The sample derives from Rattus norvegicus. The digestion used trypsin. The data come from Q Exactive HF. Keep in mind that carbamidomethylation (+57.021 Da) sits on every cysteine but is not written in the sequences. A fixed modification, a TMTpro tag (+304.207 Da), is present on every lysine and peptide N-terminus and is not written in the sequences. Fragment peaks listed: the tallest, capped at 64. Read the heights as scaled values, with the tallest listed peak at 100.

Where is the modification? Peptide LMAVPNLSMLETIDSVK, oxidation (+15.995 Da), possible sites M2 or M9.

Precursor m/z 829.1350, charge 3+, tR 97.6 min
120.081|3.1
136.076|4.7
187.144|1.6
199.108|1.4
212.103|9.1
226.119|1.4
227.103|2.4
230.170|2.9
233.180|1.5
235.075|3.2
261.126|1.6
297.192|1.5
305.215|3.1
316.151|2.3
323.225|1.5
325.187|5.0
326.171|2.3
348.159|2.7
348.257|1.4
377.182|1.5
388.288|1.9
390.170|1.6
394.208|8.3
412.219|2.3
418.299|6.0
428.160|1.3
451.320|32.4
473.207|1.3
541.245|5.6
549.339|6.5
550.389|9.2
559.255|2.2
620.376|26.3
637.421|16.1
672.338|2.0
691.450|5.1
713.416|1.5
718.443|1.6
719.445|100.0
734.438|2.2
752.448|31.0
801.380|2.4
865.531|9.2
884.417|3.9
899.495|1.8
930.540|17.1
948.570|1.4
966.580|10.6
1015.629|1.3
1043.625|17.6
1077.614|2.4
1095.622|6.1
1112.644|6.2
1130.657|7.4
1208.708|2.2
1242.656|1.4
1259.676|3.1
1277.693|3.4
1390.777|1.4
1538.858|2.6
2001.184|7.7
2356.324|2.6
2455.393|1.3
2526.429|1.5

Supporting ion data: b3 at 620.376, b4 at 719.445 and b7 at 1043.625. Fit: M9, not M2. Modified at M9: LMAVPNLSM(ox)LETIDSVK.

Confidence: confident, 99%
Fragment assignments: 212.103: internal PN, 235.075: internal SM(ox), 261.126: internal M(ox)L, 305.215: cleaved tag, 316.151: internal IDS, 325.187: internal PNL, 348.159: internal LSM(ox), 390.170: internal M(ox)LE, 412.219: internal PNLS, 418.299: b1, 451.320: y1, 549.339: b2, 550.389: y2, 559.255: internal PNLSM(ox), 620.376: b3, 637.421: y3, 672.338: internal PNLSM(ox)L, 691.450: a4, 719.445: b4, 734.438: y4-H2O, 752.448: y4, 865.531: y5, 930.540: b6, 948.570: y6-H2O, 966.580: y6, 1015.629: a7, 1043.625: b7, 1077.614: y7-H2O, 1095.622: y7, 1112.644: b8-H2O, 1130.657: b8, 1208.708: y8, 1259.676: b9-H2O, 1277.693: b9, 1390.777: b10